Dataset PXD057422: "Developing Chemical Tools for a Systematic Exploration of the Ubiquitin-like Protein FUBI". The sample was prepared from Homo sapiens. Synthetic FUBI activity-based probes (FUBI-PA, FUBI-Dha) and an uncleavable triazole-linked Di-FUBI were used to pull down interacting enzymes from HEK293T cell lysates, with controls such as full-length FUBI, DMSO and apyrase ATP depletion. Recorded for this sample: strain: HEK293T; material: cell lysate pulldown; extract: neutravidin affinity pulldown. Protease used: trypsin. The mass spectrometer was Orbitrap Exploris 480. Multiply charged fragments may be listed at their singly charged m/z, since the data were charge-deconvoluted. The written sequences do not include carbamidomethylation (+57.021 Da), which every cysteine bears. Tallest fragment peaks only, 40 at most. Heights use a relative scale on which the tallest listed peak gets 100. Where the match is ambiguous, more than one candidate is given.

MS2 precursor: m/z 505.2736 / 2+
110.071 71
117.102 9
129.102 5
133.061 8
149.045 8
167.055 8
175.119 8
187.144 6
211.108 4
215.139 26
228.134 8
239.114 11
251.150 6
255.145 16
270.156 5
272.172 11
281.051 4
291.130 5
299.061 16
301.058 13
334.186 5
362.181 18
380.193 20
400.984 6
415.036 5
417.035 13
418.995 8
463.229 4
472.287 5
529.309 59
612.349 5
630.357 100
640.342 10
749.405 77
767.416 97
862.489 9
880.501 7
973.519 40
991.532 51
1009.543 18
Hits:
1. ELHTGSLPR (99%)
Monoisotopic mass: 1008.5352 Da | Precursor error: -2.6 ppm | Backbone bonds with an ion: 7 of 8 | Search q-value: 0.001 | From protein: Acetyl-CoA carboxylase 1 (ACACA, Q13085) | Neutral mass: 1008.533 Da | Termini: one end was not made by the enzyme | Residues the ladder does not order: S6-L7
Peak annotations: 110.07 (immonium H), 175.12 (y1), 215.14 (a2), 228.13 (y4-NH3++), 239.11 (int. HT), 251.15 (int. LH), 255.15 (y2-NH3), 272.17 (y2), 362.18 (b3-H2O), 380.19 (b3), 463.23 (b4-H2O), 472.29 (y4), 529.31 (y5), 612.35 (y6-H2O), 630.36 (y6), 749.41 (y7-H2O), 767.42 (y7), 862.49 (y8-H2O), 880.50 (y8), 1009.54 (parent)